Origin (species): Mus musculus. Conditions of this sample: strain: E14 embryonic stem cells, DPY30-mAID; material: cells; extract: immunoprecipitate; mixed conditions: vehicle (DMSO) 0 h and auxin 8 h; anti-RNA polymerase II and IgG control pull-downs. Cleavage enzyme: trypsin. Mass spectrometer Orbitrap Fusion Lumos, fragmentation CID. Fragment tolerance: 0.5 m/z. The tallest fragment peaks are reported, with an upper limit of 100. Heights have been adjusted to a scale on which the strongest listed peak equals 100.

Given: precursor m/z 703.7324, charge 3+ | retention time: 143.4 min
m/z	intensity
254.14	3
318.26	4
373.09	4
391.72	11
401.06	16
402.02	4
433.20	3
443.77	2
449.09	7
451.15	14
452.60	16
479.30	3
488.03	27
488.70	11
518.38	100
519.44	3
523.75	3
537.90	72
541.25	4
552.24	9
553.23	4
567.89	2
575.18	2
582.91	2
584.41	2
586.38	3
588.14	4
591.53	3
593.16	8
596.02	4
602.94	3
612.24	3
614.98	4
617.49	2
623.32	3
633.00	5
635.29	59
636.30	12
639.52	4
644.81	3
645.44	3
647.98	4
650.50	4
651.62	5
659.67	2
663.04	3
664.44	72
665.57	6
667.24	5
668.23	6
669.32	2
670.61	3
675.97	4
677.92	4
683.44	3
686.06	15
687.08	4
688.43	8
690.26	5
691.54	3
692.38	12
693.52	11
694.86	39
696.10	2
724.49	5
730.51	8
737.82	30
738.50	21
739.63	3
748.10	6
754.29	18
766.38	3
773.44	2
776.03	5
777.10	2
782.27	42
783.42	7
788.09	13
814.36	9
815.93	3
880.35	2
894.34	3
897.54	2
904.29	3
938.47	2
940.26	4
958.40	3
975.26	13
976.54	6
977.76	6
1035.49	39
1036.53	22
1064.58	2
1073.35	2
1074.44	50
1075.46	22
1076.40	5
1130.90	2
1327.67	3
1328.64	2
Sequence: (+304.21)-ELNGGEAVPGVFPSK(+304.21)
Certainty: high
Formula: C83[13C]14H155N19[15N]4O28 | Theoretical neutral mass: 2108.1763 Da | Mass error: -0.4 ppm | Share of listed intensity explained: 60% | Backbone bonds with an ion: 7 of 14 | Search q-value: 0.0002 | From protein: RNA polymerase II subunit A C-terminal domain phosphatase (Ctdp1, Q7TSG2) | Residues: 384-398 | Organism: Mus musculus | Neutral mass: 2108.175 Da
Peak annotations:
451.15	y_1
635.29	y_3
782.27	y_4
391.72	y_4^2+
938.47	y_6
1035.49	y_7
518.38	y_7^2+
567.89	y_8^2+
904.29	b_6
452.60	b_6^2+
975.26	b_7
488.03	b_7^2+
1074.44	b_8
537.90	b_8^2+
1327.67	b_11
664.44	b_11^2+
737.82	b_12^2+
433.20	y_1-18
636.30	y_3 M+1
783.42	y_4 M+1
1036.53	y_7 M+1
1075.46	b_8 M+1
1328.64	b_11 M+1